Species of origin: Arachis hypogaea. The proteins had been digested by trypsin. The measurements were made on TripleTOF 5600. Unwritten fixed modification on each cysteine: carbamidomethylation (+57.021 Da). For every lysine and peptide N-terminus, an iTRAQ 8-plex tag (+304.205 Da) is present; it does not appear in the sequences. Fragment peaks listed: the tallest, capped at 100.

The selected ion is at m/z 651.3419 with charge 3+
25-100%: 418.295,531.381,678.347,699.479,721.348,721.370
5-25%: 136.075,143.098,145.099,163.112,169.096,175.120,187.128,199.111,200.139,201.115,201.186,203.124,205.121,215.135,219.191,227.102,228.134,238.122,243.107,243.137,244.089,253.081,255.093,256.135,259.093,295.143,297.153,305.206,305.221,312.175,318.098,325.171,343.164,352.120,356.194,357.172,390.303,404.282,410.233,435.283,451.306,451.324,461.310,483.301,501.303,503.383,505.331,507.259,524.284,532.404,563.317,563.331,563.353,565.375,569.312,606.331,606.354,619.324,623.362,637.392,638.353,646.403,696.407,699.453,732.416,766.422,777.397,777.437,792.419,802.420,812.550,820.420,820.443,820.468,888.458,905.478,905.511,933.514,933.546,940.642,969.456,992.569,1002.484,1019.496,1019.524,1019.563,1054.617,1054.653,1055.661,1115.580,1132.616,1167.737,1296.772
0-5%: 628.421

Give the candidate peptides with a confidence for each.
VSDDVINQVDQFLR, 0.99

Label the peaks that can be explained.
175.12: y1
563.33: y4
678.35: y5
777.44: y6
905.48: y7
1019.52: y8
1132.62: y9
404.28: b1
606.33: b3
721.37: b4
820.44: b5
933.51: b6
888.46: y7-NH3
1002.48: y8-NH3
1115.58: y9-NH3
802.42: b5-H2O
343.16: internal QVD
356.19: internal INQ

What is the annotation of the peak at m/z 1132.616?
At m/z 1132.616 the ion is y9, which denotes the last 9 residues (INQVDQFLR), charge 1+.